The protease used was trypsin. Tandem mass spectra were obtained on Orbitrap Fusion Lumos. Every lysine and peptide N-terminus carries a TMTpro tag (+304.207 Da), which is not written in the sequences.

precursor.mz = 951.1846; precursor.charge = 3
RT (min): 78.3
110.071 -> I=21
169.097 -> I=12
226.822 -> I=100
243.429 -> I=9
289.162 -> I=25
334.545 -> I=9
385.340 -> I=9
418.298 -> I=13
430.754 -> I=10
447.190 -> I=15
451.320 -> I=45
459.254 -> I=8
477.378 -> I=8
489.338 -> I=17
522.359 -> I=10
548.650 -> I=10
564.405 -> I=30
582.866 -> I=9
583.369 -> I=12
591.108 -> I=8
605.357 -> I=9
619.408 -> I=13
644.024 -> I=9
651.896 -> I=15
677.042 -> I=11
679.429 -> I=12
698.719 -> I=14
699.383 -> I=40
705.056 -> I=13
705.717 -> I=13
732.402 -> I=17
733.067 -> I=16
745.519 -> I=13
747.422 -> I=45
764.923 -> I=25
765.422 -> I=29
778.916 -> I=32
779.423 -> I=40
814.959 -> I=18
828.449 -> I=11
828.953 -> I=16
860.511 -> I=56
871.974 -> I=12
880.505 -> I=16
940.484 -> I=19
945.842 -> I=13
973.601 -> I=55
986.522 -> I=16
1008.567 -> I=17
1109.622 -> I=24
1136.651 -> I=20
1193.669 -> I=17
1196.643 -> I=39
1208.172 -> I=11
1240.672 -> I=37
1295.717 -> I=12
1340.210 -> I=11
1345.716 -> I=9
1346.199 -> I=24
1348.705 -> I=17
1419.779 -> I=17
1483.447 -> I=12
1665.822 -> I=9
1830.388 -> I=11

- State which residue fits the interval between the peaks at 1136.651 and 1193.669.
  The residue mass of glycine (G) is 57.021, which matches the gap of 57.018.

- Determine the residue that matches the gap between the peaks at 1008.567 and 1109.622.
  A gap of 101.055 fits threonine (T), residue mass 101.048.

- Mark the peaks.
  y1 +K = 451.320; y2 +I = 564.405; y3 +D = 679.429; y5 +SN = 880.505; y7 +GA = 1008.567; y8 +T = 1109.622; y9 +S = 1196.643; y10 +V = 1295.717; b1 +L = 418.298; b2 +A = 489.338; b4 +EE = 747.422; b5 +I = 860.511; b6 +I = 973.601; b7 +Y = 1136.651; b8 +G = 1193.669; b10 +PE = 1419.779; b11++ +H = 778.916; b12++ +V = 828.449; b13++ +S = 871.974; b16++ +TGA = 986.522; int. YGPE = 447.190; Imm-H = 110.071; b11++ M+1 = 779.423; b12++ M+1 = 828.953

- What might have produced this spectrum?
    LAEEIIYGPEHVSTGASNDIK, 0.99

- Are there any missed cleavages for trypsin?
  Zero.

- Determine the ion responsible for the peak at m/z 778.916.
  For m/z 778.916, the assignment is b11++: the first 11 residues (LAEEIIYGPEH), charge 2+.